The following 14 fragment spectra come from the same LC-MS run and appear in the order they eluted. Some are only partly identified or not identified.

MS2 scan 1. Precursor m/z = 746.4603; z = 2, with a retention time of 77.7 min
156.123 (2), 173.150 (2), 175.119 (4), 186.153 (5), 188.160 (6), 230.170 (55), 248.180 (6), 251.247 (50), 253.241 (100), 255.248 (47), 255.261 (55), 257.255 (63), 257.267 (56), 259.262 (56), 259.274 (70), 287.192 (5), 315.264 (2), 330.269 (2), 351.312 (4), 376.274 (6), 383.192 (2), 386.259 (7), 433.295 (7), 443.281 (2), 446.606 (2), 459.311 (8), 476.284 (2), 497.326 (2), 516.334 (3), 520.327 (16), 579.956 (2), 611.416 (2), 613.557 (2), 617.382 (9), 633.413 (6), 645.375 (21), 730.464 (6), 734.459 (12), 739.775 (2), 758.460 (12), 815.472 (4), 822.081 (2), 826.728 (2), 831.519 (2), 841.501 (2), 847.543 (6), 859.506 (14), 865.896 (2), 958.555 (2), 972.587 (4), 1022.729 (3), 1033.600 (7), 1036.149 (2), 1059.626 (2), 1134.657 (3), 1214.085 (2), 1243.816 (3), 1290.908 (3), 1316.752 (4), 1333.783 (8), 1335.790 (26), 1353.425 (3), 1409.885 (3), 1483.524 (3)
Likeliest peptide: TK[+229.1629]GEITISGK[+229.1629] (confidence 99%)
Elemental formula: C60[13C]8H120N14[15N]2O20 | Monoisotopic mass: 1490.9074 Da | Precursor error: -0.9 ppm
Assigned peaks:
  230.170 tag ion
  376.274 y1
  433.295 y2
  459.311 b2
  516.334 b3
  520.327 y3
  617.382 a4
  633.413 y4
  645.375 b4
  730.464 a5
  734.459 y5
  758.460 b5
  841.501 b6-H2O
  847.543 y6
  859.506 b6
  972.587 b7
  1033.600 y8
  1059.626 b8

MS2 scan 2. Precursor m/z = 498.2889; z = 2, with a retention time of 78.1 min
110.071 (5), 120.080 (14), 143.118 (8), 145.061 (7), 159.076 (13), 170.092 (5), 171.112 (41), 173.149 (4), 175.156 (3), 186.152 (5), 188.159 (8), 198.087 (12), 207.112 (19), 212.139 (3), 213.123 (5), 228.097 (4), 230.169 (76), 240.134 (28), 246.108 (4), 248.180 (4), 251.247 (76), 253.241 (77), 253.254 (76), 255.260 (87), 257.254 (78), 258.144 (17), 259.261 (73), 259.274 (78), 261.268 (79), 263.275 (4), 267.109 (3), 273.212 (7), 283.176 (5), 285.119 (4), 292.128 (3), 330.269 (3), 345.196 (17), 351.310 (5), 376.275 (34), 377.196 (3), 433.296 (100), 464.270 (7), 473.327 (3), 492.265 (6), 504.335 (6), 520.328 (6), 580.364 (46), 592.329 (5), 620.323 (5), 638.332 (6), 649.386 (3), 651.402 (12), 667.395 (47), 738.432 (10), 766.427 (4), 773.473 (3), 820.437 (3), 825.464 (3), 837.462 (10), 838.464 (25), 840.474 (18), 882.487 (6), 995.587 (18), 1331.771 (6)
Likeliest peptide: LGSASFGK[+229.1629] (confidence 99%)
Elemental formula: C42[13C]4H75N10[15N]O13 | Monoisotopic mass: 994.5650 Da | Precursor error: -1.8 ppm
Assigned peaks:
  120.080 imm F
  143.118 a2
  171.112 b2
  228.097 int(SAS-H2O)
  230.169 tag ion
  240.134 b3-H2O
  246.108 int(SAS)
  258.144 b3
  292.128 int(SFG)
  376.275 y1
  433.296 y2
  580.364 y3
  649.386 y4-H2O
  667.395 y4
  738.432 y5
  825.464 y6
  882.487 y7

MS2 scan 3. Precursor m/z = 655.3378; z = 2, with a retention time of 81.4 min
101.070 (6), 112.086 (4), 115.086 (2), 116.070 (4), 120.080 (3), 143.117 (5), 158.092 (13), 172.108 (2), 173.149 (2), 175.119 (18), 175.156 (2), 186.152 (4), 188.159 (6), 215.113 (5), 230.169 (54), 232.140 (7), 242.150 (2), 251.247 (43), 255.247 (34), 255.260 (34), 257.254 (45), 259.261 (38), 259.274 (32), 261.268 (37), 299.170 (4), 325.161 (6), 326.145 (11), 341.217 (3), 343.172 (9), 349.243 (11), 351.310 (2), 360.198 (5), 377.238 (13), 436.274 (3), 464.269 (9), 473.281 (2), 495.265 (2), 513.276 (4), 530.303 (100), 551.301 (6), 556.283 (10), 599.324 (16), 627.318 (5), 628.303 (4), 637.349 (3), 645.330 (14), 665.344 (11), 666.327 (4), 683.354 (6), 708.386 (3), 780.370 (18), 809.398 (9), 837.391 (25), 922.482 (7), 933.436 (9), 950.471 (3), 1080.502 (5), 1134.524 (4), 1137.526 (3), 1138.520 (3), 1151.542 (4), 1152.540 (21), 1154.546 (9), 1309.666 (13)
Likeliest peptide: [+229.1629]-FSSNN[+0.9840]GIQGR (confidence 99%)
Elemental formula: C52[13C]4H89N16[15N]O19 | Monoisotopic mass: 1308.6625 Da | Precursor error: -1.1 ppm
Assigned peaks:
  101.070 imm Q
  112.086 imm R-NH3
  120.080 imm F
  158.092 y1-NH3
  175.119 y1
  215.113 y2-NH3
  230.169 tag ion
  232.140 y2
  299.170 int(GIQ)
  343.172 y3-NH3
  349.243 a1
  360.198 y3
  377.238 b1
  436.274 a2
  464.269 b2
  473.281 y4
  513.276 y5-NH3
  530.303 y5
  551.301 b3
  628.303 y6-NH3
  637.349 a4
  645.330 y6
  665.344 b4
  780.370 b5
  809.398 a6
  837.391 b6
  922.482 a7
  933.436 y9
  950.471 b7
  1309.666 parent

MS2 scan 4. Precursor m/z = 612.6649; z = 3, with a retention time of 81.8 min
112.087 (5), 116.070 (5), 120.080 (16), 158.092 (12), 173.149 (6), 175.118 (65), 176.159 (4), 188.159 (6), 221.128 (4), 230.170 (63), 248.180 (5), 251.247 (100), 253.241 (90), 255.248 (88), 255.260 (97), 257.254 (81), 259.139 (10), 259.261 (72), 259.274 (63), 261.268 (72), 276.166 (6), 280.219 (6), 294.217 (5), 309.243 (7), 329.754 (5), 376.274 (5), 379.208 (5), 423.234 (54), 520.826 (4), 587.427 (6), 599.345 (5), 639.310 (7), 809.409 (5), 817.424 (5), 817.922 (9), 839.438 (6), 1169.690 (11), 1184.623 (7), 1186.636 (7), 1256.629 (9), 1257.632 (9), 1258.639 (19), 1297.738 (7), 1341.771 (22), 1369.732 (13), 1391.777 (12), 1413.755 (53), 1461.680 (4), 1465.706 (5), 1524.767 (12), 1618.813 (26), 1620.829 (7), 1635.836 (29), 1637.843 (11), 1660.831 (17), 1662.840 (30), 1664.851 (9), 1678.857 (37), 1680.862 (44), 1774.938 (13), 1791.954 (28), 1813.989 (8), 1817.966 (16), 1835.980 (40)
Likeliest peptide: [+229.1629]-K[+229.1629]VTTSAETDFTR + a sodium ion in place of a proton (+21.982 Da) (site open) (confidence 40%)
Assigned peaks:
  112.087 imm R-NH3
  120.080 imm F
  158.092 y1-NH3
  175.118 y1
  230.170 tag ion
  259.139 y2-NH3
  276.166 y2
  294.217 b1++
  423.234 y3
  587.427 b1
  599.345 b7++
  639.310 y5
  1413.755 b9
  1835.980 parent

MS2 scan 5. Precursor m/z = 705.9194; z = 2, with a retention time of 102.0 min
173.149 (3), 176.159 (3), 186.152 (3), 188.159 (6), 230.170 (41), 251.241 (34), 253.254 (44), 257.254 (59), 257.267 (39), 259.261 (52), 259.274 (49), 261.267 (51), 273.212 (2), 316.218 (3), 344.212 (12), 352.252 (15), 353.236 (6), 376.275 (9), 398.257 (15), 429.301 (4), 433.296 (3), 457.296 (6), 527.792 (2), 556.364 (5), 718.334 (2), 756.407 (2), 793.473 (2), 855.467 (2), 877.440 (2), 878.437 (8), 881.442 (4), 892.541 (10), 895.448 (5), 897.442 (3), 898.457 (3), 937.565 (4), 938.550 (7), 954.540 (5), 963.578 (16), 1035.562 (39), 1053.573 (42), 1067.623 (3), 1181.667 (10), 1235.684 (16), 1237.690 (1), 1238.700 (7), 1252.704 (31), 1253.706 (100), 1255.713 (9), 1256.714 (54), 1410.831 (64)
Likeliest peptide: [+229.1629]-NIVVGSVDK[+229.1629], carrying a sodium ion in place of a proton (+21.982 Da) at an undetermined site (confidence 40%)
Assigned peaks:
  230.170 tag ion
  316.218 a1
  344.212 b1
  376.275 y1
  429.301 a2
  457.296 b2
  556.364 b3
  756.407 y5
  855.467 y6
  954.540 y7
  1035.562 b8
  1067.623 y8
  1410.831 parent

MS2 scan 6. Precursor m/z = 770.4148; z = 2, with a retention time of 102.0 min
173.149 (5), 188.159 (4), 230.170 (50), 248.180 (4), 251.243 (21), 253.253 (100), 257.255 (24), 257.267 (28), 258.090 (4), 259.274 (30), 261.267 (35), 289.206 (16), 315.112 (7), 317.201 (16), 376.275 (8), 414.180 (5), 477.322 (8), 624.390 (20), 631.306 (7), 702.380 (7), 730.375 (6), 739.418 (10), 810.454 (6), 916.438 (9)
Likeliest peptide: [+229.1629]-SPC[+57.0215]GVAN[+0.9840]FTK[+229.1629] (confidence 99%)
Elemental formula: C62[13C]8H112N14[15N]2O20S | Monoisotopic mass: 1538.8169 Da | Precursor error: -1.2 ppm
Assigned peaks:
  230.170 tag ion
  289.206 a1
  315.112 int(PC[+57.0215]G)
  317.201 b1
  376.275 y1
  414.180 int(PC[+57.0215]GV)
  477.322 y2
  624.390 y3
  631.306 b4
  702.380 a5
  730.375 b5
  739.418 y4
  810.454 y5
  916.438 b7

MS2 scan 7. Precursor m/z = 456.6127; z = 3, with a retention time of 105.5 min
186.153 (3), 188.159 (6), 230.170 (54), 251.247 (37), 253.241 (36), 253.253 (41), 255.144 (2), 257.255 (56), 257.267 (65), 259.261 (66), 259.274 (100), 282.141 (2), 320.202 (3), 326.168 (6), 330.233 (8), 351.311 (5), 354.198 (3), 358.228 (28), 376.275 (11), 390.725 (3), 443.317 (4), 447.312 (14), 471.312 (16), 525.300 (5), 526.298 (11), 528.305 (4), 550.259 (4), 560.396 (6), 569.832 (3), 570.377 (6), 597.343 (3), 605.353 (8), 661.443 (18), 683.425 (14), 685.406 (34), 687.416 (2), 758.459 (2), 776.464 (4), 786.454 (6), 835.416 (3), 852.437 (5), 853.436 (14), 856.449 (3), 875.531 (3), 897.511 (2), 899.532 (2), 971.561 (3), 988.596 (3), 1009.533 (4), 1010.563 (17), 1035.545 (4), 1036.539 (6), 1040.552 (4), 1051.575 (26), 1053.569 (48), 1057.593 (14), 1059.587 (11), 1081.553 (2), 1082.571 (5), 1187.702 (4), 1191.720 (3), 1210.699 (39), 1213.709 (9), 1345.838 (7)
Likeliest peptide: [+229.1629]-QIVDTIAK[+229.1629] plus a sodium ion in place of a proton (+21.982 Da), site not determined (confidence 40%)
Assigned peaks:
  230.170 tag ion
  330.233 a1
  358.228 b1
  376.275 y1
  390.725 y5-H2O++
  443.317 a2
  447.312 y2
  471.312 b2
  560.396 y3
  570.377 b3
  661.443 y4

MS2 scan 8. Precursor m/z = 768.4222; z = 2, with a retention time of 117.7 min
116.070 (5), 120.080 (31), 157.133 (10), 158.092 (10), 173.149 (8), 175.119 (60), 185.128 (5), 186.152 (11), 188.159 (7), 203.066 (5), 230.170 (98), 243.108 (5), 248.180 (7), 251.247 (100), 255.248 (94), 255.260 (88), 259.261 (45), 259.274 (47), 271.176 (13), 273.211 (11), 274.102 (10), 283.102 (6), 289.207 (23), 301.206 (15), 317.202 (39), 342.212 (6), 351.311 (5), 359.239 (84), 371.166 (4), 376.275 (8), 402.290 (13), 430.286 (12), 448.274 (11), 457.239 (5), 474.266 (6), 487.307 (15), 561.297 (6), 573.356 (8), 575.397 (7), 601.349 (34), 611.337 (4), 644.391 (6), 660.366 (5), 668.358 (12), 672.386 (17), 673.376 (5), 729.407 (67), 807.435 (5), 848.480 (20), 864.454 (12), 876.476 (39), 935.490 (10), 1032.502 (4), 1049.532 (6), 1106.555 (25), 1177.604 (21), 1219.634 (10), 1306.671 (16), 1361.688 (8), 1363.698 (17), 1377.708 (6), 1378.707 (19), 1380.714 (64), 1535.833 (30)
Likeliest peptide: [+229.1629]-SLGNAGFVSN[+0.9840]AIR (confidence 99%)
Elemental formula: C64[13C]4H111N18[15N]O21 | Monoisotopic mass: 1534.8306 Da | Precursor error: -0.5 ppm
Assigned peaks:
  120.080 imm F
  157.133 int(AI-CO)
  158.092 y1-NH3
  175.119 y1
  185.128 int(AI)
  203.066 int(SN[+0.9840])
  230.170 tag ion
  243.108 int(GNA)
  271.176 y2-NH3
  274.102 int(SN[+0.9840]A)
  289.207 a1
  317.202 b1
  342.212 y3-NH3
  359.239 y3
  402.290 a2
  430.286 b2
  457.239 y4-NH3
  474.266 y4
  487.307 b3
  561.297 y5
  573.356 a4
  601.349 b4
  644.391 a5
  660.366 y6
  672.386 b5
  729.407 b6
  807.435 y7
  848.480 a7
  864.454 y8
  876.476 b7
  935.490 y9
  1032.502 y10-NH3
  1049.532 y10
  1106.555 y11
  1177.604 b10
  1219.634 y12
  1535.833 parent

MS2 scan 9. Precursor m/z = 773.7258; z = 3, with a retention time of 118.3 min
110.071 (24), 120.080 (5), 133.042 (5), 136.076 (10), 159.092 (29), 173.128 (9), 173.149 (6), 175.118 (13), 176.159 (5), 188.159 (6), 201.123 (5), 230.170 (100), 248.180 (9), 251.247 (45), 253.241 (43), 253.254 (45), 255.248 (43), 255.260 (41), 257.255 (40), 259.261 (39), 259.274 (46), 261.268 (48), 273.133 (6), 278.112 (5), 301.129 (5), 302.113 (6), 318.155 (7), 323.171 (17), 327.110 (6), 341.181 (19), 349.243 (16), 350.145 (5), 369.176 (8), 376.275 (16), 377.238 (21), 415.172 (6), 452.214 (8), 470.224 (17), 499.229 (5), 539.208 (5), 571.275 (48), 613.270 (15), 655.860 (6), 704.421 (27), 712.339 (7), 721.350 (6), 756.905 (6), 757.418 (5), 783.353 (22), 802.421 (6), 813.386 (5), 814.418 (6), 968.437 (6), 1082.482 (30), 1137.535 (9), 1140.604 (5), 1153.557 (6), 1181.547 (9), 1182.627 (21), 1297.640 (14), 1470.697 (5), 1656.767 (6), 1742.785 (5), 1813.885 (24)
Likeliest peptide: [+229.1629]-FPSC[+57.0215]TSLN[+0.9840]SIYDGDRK[+229.1629] (confidence 75%)
Assigned peaks:
  120.080 imm F
  133.042 imm C(cam)
  136.076 imm Y
  230.170 tag ion
  349.243 a1
  376.275 y1
  377.238 b1
  704.421 y4
  721.350 b4
  802.421 y5-NH3
  1137.535 b8
  1182.627 y8
  1297.640 y9

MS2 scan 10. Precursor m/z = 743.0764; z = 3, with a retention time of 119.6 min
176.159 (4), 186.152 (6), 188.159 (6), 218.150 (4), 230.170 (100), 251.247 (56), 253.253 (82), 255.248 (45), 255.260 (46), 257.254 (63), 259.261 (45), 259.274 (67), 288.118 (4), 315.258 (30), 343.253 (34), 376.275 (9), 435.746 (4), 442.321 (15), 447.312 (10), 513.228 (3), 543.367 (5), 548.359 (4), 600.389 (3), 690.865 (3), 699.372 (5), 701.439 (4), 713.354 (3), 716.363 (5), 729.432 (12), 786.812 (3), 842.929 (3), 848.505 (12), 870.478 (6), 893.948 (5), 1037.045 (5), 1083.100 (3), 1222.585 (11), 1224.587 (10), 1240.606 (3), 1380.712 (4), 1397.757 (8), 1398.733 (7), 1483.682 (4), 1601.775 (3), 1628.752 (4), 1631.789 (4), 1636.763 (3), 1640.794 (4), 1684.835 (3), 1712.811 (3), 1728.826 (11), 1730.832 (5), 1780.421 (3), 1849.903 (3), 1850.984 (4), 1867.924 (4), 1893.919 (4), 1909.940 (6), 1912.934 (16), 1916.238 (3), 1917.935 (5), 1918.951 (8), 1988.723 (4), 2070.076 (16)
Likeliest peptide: [+229.1629]-IVTGETPTTIDVSNTAK[+229.1629] plus a sodium ion in place of a proton (+21.982 Da), site not determined (confidence 90%)
Assigned peaks:
  230.170 tag ion
  315.258 a1
  343.253 b1
  376.275 y1
  442.321 b2
  447.312 y2
  543.367 b3
  548.359 y3
  600.389 b4
  690.865 y11-NH3++
  699.372 y11++
  701.439 a5
  729.432 b5
  842.929 y14++
  848.505 y6
  1380.712 y11-NH3
  1867.924 y16-NH3

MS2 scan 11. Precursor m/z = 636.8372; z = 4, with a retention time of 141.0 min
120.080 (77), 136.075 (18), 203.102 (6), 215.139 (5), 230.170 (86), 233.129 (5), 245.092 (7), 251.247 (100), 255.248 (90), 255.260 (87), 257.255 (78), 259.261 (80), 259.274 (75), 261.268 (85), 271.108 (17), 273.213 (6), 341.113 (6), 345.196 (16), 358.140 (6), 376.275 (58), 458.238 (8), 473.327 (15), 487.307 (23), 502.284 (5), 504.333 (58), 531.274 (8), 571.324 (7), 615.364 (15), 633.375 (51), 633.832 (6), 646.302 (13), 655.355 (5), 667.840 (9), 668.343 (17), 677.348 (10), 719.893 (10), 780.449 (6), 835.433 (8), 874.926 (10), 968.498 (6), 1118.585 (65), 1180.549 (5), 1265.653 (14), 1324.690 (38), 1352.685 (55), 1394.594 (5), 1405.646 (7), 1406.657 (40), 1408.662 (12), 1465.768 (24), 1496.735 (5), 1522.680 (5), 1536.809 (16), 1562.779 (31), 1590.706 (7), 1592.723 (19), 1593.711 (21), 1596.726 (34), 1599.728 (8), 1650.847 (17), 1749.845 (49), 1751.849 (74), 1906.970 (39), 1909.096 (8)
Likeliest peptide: [+229.1629]-WN[+0.9840]DK[+229.1629]DFSIANNFEQK[+229.1629] (confidence 95%)
Elemental formula: C107[13C]12H177N24[15N]3O34 | Monoisotopic mass: 2543.3265 Da | Precursor error: -2.7 ppm
Assigned peaks:
  120.080 imm F
  230.170 tag ion
  376.275 y1
  487.307 y2-NH3
  502.284 b4++
  504.333 y2
  531.274 b2
  615.364 y3-H2O
  633.375 y3
  646.302 b3
  667.840 b7-H2O++
  780.449 y4
  1118.585 b5
  1265.653 b6
  1324.690 a7
  1352.685 b7
  1465.768 b8
  1536.809 b9
  1650.847 b10

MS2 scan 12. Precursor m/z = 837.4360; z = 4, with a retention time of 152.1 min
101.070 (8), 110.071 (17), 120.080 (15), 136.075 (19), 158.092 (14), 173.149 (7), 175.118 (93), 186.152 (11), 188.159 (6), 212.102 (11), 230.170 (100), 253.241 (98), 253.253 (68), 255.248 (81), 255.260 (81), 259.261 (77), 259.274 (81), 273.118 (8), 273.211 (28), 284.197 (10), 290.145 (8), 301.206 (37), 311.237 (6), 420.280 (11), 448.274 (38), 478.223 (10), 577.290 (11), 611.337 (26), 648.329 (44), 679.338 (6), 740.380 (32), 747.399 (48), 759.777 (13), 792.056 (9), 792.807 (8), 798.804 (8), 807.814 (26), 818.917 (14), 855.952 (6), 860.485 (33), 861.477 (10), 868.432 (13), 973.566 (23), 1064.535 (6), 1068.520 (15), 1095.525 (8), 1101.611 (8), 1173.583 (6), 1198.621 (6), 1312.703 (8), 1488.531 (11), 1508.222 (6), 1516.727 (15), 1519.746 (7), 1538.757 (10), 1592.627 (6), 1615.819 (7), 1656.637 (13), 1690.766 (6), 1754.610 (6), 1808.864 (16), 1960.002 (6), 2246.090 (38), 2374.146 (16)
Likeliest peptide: no confident match

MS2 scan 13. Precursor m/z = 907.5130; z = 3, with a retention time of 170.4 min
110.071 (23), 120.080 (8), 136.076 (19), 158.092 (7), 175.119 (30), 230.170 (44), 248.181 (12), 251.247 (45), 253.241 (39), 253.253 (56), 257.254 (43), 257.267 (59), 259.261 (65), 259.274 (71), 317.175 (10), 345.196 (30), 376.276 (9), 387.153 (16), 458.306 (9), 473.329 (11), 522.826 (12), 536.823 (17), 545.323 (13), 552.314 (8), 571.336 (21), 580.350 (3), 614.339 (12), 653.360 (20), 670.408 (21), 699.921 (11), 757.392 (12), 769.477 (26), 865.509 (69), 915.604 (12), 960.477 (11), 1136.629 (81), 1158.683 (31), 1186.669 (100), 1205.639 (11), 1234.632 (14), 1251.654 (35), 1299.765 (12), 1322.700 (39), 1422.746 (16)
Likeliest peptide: [+229.1629]-DK[+229.1629]LQENLVAN[+0.9840]GVDLVTYLTR (confidence 90%)
Elemental formula: C115[13C]8H204N28[15N]2O38 | Monoisotopic mass: 2719.5162 Da | Precursor error: +0.4 ppm
Assigned peaks:
  136.076 imm Y
  158.092 y1-NH3
  175.119 y1
  230.170 tag ion
  345.196 b1
  387.153 int(N[+0.9840]GVD)
  536.823 b5++
  552.314 y4
  653.360 y5
  699.921 b8++
  865.509 y7
  1136.629 y10
  1234.632 y11-NH3
  1251.654 y11
  1299.765 b7
  1322.700 y12

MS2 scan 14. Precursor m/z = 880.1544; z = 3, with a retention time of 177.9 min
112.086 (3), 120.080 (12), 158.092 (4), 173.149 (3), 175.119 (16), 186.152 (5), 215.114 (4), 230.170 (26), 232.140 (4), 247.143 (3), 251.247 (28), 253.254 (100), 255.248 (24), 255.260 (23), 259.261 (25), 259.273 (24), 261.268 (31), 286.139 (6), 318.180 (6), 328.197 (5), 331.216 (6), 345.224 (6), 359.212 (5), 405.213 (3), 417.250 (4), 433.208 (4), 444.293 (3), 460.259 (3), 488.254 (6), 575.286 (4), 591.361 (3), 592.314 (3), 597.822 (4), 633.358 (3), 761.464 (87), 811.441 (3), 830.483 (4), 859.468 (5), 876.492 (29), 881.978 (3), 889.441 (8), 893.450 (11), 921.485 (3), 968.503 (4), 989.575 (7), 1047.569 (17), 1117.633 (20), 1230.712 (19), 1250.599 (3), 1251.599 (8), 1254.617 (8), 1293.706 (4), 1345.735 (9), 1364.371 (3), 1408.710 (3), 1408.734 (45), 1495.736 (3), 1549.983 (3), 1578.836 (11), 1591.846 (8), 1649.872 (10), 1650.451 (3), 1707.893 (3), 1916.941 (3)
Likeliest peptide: [+229.1629]-EESK[+229.1629]DFVDIGALN[+0.9840]GLFVLGR (confidence 99%)
Elemental formula: C114[13C]8H194N26[15N]2O36 | Monoisotopic mass: 2637.4420 Da | Precursor error: -0.2 ppm
Assigned peaks:
  112.086 imm R-NH3
  120.080 imm F
  158.092 y1-NH3
  175.119 y1
  215.114 y2-NH3
  230.170 tag ion
  232.140 y2
  247.143 int(FV)
  286.139 int(DIG)
  318.180 int(GLF)
  328.197 y3-NH3
  331.216 a1
  345.224 y3
  359.212 b1
  417.250 int(GLFV)
  433.208 int(N[+0.9840]GLF)
  444.293 y4
  460.259 a2
  488.254 b2
  575.286 b3
  591.361 y5
  597.822 b6++
  761.464 y7
  859.468 y8-NH3
  876.492 y8
  881.978 b12++
  989.575 y9
  1047.569 b5
  1117.633 y11
  1230.712 y12
  1293.706 b7
  1345.735 y13
  1408.734 b8
  1578.836 b10
  1649.872 b11

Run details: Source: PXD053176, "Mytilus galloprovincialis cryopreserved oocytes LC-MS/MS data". Species sampled: Mytilus galloprovincialis. Protein extraction, acetone precipitation, TCEP reduction, iodoacetamide alkylation, trypsin digestion, TMT10plex labelling, multiplexing and pre-fractionation into 8 fractions; LC-ESI-MS/MS on an LTQ Orbitrap Elite. Experimental condition: material: oocytes; multiplexed conditions: seawater control, DMSO 1.5 M, ethylene glycol 1.5 M, each cryoprotectant with flash freezing or monitored slow freezing; fraction: 5. The digesting enzyme was trypsin. Data acquired on LTQ Orbitrap Elite.